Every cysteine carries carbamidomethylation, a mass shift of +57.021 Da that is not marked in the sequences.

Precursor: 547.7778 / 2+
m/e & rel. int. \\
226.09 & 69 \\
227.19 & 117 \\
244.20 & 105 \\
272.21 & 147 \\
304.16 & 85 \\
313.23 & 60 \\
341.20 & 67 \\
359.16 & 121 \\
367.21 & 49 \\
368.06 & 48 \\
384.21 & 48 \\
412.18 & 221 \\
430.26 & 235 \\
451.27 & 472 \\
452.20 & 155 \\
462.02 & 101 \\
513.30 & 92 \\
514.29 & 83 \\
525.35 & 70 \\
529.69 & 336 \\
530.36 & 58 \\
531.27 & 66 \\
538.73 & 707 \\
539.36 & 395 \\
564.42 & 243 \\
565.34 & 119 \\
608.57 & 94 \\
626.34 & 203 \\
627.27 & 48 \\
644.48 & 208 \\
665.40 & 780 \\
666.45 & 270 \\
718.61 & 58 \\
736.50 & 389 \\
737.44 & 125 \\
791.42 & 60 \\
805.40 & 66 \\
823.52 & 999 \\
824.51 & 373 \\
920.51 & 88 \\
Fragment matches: 304.16: y(2); 451.27: y(3); 564.42: y(4); 665.40: y(5); 430.26: b(4); 531.27: b(5); 644.48: b(6); 791.42: b(7); 920.51: b(8); 412.18: b(4)-H2O; 513.30: b(5)-H2O; 626.34: b(6)-H2O; 538.73: prec-H2O++; 452.20: y(3) iso1; 565.34: y(4) iso1; 666.45: y(5) iso1
Potential peptides:
1. ADDKTIFER (confidence 0.99)
Molecular formula: C47H75N13O17
Calculated mass: 1093.5404 Da
Matched intensity: 50%
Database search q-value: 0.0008
Source protein: Uncharacterized protein (ELLFYP34_01049, A0A6N3HA81)
Observed mass: 1093.541 Da
Residues whose order the peaks leave open: A1-K4

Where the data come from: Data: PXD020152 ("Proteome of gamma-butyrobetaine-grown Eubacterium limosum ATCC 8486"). Taxon: Eubacterium limosum. Conditions of this sample: strain: ATCC 8486; genome: CP019962.1; material: cells; treatment: gamma-butyrobetaine as growth substrate; dose: 50 mM; medium: defined anaerobic low salt medium. Protein cleavage by trypsin. Instrument of acquisition: Orbitrap Fusion. Fragment masses are of low resolution, good to about 0.5 m/z.